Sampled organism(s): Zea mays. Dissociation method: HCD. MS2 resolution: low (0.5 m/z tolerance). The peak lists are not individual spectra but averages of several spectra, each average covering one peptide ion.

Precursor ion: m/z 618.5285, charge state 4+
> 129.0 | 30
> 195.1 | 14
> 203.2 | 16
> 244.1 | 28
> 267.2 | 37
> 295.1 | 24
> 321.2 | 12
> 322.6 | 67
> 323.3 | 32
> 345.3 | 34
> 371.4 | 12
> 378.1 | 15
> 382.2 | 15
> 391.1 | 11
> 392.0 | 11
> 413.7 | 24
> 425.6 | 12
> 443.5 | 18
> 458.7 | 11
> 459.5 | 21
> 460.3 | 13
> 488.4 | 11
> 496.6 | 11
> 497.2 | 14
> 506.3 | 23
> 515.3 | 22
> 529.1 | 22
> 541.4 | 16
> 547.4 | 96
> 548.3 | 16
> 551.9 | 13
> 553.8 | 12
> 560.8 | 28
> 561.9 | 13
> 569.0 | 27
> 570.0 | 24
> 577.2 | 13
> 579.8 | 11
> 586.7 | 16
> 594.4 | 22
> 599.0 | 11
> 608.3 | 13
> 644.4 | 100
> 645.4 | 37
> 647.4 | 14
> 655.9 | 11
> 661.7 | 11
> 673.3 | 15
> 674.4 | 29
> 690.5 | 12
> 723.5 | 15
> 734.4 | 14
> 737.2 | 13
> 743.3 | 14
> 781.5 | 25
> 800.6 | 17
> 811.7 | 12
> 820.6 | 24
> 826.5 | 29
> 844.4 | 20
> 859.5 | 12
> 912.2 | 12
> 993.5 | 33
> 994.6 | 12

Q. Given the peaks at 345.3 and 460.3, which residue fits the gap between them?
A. The two peaks differ by 115.0; this matches aspartate (D), residue mass 115.0.

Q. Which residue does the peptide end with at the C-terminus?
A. Arginine [R].

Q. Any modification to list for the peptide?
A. Yes, this peptide carries phosphorylation on S8.

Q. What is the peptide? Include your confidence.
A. GADLGHNS[Phospho]PPAHMLPDHPSDLGR - near certain

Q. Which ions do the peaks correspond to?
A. 129.0 [b2]; 244.1 [b3]; 322.6 [y6(2+)]; 345.3 [y3]; 460.3 [y4]; 547.4 [y5]; 548.3 [y5 isotope]; 553.8 [y10(2+)]; 569.0 [b12-98(2+)]; 594.4 [precursor-98(4+)]; 644.4 [y6]; 645.4 [y6 isotope]; 723.5 [y13(2+)]; 734.4 [b8-98]; 781.5 [y7]; 820.6 [y15(2+)]; 993.5 [y9]; 994.6 [y9 isotope]

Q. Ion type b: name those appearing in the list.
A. b2 and b3.

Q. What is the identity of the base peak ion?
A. Peak at m/z 644.4, assigned y6: the last 6 residues (PSDLGR), charge 1+.

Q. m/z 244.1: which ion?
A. m/z 244.1 is due to b3, that is, the first 3 residues (GAD), charge 1+.

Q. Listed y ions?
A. y3, y4, y5, y6, y7, y9, y10, y13 and y15.